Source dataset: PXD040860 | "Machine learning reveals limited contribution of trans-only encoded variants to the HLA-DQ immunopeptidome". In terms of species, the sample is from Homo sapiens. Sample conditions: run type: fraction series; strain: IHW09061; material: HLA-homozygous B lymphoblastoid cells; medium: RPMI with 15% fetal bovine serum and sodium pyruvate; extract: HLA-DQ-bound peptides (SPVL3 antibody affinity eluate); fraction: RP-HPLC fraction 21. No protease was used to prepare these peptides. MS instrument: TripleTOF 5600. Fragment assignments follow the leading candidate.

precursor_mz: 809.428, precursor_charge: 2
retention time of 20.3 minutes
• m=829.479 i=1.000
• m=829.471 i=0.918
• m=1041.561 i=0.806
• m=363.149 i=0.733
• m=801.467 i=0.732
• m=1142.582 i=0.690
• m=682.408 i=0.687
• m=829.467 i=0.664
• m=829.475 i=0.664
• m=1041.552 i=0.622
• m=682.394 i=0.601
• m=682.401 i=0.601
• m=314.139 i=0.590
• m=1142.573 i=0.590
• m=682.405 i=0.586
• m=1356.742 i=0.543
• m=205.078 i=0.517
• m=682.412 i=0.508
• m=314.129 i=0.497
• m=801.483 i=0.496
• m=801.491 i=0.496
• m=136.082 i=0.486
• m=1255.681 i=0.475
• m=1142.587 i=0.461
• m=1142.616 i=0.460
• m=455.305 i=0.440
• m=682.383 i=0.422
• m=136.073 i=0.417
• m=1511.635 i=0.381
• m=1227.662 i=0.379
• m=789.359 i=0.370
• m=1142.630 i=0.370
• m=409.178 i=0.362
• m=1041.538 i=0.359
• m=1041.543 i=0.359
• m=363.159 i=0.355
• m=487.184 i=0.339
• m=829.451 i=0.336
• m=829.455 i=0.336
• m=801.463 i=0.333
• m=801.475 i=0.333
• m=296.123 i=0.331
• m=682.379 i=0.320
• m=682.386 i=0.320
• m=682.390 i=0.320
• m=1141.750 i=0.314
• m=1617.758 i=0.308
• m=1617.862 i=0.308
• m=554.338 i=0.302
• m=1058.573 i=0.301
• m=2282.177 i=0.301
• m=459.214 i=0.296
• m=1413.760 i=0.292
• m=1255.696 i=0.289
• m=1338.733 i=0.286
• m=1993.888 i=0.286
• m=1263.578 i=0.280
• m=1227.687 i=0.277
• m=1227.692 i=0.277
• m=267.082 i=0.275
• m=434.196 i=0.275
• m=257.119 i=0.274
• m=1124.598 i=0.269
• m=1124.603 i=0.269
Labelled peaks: 205.078: y(2), 296.123: internal PDT-18, 314.139: internal PDT, 363.149: y(4), 554.338: b(5), 682.401: b(6), 789.359: y(8), 801.475: a(7), 829.467: b(7), 1041.552: b(9), 1124.598: b(10)-18, 1142.587: b(10), 1227.687: a(11), 1255.681: b(11), 1338.733: b(12)-18, 1356.742: b(12), 1413.760: b(13)
Leading candidate: VRNLAQFPDTITGAD
Posterior probability: 99%
PTMs: none; Molecular formula: C70H112N20O24; Cleavages seen: 8 of 14; Species: Homo sapiens; Observed mass: 1616.841 Da; Residues whose order the peaks leave open: V1-A5, P8-D9, A14-D15